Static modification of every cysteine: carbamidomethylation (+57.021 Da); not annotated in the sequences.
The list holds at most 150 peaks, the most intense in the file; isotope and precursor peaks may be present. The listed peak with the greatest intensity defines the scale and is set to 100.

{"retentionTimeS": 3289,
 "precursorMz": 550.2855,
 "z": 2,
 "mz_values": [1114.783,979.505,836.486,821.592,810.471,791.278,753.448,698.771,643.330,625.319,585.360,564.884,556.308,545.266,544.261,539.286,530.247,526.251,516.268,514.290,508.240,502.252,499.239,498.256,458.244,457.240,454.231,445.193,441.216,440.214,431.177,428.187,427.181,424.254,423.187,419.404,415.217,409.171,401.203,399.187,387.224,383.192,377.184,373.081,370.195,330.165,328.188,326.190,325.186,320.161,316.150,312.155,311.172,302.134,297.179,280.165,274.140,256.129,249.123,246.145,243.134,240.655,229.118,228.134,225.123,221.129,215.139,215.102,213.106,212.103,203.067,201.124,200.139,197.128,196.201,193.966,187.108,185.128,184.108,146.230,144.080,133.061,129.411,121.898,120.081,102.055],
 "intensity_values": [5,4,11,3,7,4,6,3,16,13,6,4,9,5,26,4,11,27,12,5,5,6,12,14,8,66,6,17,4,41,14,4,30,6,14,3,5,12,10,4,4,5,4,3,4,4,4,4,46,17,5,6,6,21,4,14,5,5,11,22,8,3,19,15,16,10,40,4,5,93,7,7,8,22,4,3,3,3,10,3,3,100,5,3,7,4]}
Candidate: ELSDVVPNLN, 0.99
Molecular formula: C47H78N12O18
Intensity explained: 73%
Backbone bonds with an ion: 7 of 9
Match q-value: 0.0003
From protein: Thioredoxin (trxA, P9WG67)
Protein's organism: Mycobacterium tuberculosis
Residues whose order the peaks leave open: E1-L2, P7-N8
Fragment ions: a1 at 102.055 | y1 at 133.061 | int. PN-CO at 184.108 | int. DV-CO at 187.108 | int. VP at 197.128 | int. LS at 201.124 | int. SD at 203.067 | int. PN at 212.103 | int. PN isotope at 213.106 | int. DV at 215.102 | a2 at 215.139 | b2-H2O at 225.123 | y2-H2O at 228.134 | y2-NH3 at 229.118 | b2 at 243.134 | y2 at 246.145 | int. SDV at 302.134 | int. VPN at 311.172 | b3-H2O at 312.155 | int. LSD at 316.150 | int. PNL at 325.186 | int. PNL isotope at 326.190 | b3 at 330.165 | int. SDVV at 401.203 | int. LSDV at 415.217 | int. VPNL at 424.254 | b4-H2O at 427.181 | b4-H2O isotope at 428.187 | y4-NH3 at 440.214 | y4-NH3 isotope at 441.216 | b4 at 445.193 | y4 at 457.240 | y4 isotope at 458.244 | a5 at 516.268 | b5-H2O at 526.251 | y5-NH3 at 539.286 | b5 at 544.261 | b5 isotope at 545.266 | y5 at 556.308 | b6-H2O at 625.319 | b6 at 643.330

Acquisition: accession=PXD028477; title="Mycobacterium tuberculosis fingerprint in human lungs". Organisms in this study: Homo sapiens and Mycobacterium tuberculosis H37Rv. Experimental condition: material: exhaled breath condensate; extract: total protein, trypsin digest. Proteins were digested with trypsin. Source instrument: Q Exactive HF-X.